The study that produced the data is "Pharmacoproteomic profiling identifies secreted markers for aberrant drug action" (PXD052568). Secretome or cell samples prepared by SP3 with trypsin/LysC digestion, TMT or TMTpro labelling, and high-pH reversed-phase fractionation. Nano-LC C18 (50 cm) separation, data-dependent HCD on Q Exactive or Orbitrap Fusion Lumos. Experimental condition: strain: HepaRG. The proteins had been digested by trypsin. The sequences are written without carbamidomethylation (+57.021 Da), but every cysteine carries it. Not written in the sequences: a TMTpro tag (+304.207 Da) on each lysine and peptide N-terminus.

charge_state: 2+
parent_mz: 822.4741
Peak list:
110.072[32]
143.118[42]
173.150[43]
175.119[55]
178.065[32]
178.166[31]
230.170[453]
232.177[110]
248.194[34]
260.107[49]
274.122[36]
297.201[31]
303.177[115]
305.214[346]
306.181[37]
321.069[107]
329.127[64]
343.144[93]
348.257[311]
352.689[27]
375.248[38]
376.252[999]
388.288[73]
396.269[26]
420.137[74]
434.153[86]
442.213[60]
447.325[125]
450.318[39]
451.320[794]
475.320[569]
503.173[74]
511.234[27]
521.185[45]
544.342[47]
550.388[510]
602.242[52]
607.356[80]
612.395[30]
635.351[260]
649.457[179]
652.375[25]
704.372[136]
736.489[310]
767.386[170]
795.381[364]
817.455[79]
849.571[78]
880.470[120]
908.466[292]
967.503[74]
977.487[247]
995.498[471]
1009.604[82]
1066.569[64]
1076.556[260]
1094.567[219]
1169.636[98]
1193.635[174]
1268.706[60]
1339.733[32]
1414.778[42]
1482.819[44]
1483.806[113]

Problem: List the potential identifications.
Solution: AVCCLSVVK (prob. 99%)

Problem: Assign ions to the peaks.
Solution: 260.107 [int(VC)]; 274.122 [int(CL)]; 305.214 [tag ion]; 321.069 [int(CC)]; 348.257 [a1+]; 376.252 [b1+]; 420.137 [int(VCC)]; 434.153 [int(CCL)]; 447.325 [a2+]; 451.320 [y1+]; 475.320 [b2+]; 521.185 [int(CCLS)]; 550.388 [y2+]; 607.356 [a3+]; 635.351 [b3+]; 649.457 [y3+]; 736.489 [y4+]; 767.386 [a4+]; 795.381 [b4+]; 849.571 [y5+]; 880.470 [a5+]; 908.466 [b5+]; 967.503 [a6+]; 977.487 [b6-H2O+]; 995.498 [b6+]; 1009.604 [y6+]; 1066.569 [a7+]; 1076.556 [b7-H2O+]; 1094.567 [b7+]; 1169.636 [y7+]; 1193.635 [b8+]; 1268.706 [y8+]